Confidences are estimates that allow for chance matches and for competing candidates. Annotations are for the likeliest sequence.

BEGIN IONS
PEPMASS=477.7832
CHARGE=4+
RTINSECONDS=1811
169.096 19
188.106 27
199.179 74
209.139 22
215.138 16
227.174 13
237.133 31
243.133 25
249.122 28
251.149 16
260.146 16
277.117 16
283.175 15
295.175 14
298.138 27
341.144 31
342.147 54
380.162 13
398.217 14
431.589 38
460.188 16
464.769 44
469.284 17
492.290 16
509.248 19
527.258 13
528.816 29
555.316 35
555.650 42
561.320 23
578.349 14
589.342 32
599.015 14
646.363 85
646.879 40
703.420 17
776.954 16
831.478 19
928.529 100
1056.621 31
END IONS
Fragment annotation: 492.290 = y4 | 589.342 = y5 +P | 295.175 = y5^2 | 646.363 = y6 +G | 831.478 = y8 +GK | 928.529 = y9 +P | 464.769 = y9^2 | 1056.621 = y10 +K | 528.816 = y10^2 | 578.349 = y11^2 +V | 646.879 = y12^2 +H | 431.589 = y12^3 | 703.420 = y13^2 +L | 469.284 = y13^3 | 776.954 = y14^2 +F | 561.320 = y15^3 +E | 599.015 = y16^3 +I | 227.174 = b2 +II | 199.179 = a2 | 169.096 = int PA | 209.139 = int HV-CO | 215.138 = int IE-CO | 237.133 = int HV | 243.133 = int IE | 249.122 = int EF-CO | 251.149 = int LH | 277.117 = int EF | 283.175 = int KPG | 398.217 = int FLH | 527.258 = int EFLH
Best match: IIEFLHVKPGKGPAFVR (confidence 99%)
PTMs: none
Intensity explained: 75%
Cleavages seen: 12 of 16
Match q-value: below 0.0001
Protein match: Elongation factor P (efp, A5FFT9)
Observed mass: 1907.104 Da
Order taken from the database: G10-K11, A14-R17

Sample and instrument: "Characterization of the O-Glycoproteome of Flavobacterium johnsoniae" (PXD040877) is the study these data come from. Species: Flavobacterium johnsoniae UW101. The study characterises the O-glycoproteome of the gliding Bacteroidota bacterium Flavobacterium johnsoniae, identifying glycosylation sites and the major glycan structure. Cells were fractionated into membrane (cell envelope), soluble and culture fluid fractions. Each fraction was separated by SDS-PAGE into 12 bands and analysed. The sample: strain: UW101; material: soluble fraction; extract: SDS-PAGE gel bands, trypsin digest. Proteins were cut into peptides with trypsin. Which instrument? Orbitrap Fusion Lumos.